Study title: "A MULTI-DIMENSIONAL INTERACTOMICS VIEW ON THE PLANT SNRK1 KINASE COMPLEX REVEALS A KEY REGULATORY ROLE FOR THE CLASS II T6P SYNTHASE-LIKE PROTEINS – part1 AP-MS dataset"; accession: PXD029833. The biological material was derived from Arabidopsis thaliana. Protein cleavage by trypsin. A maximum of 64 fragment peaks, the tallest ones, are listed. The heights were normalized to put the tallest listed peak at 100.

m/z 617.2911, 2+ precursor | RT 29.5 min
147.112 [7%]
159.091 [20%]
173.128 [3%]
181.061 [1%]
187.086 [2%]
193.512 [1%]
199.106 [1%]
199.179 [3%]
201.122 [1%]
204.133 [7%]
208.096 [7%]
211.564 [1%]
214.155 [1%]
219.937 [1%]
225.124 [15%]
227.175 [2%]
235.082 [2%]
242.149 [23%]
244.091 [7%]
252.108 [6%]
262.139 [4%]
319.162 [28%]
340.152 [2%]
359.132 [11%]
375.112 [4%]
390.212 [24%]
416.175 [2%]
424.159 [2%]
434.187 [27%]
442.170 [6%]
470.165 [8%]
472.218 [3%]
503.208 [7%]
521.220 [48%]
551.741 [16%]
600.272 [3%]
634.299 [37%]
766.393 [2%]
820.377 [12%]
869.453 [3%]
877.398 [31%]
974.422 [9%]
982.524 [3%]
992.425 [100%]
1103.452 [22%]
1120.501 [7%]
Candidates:
* LQDGWLSN(deam)GDK | 0.99
Modifications: deamidation on N8
Chemical formula: C53H80N14O20
Theoretical neutral mass: 1232.5673 Da
Bond coverage: 10 of 10
Protein match: Peptidyl-prolyl cis-trans isomerase (At1g26550, A0A178WE75)
Order not fixed by the main ion series: none
Fragment assignments:
- 147.112: y1
- 262.139: y2
- 319.162: y3
- 434.187: y4
- 521.220: y5
- 634.299: y6
- 820.377: y7
- 877.398: y8
- 992.425: y9
- 1120.501: y10
- 242.149: b2
- 600.272: b5
- 416.175: y4-18
- 503.208: y5-18
- 252.108: y5-18^2
- 974.422: y9-18
- 1103.452: y10-17
- 551.741: y10-18^2
- 225.124: b2-17
- 340.152: b3-17
- 214.155: a2
- 173.128: internal LS-28
- 201.122: internal LS
- 244.091: internal QD
- 359.132: internal DGW
- 375.112: internal SN(deam)GD
- 472.218: internal DGWL
- 159.091: Imm-W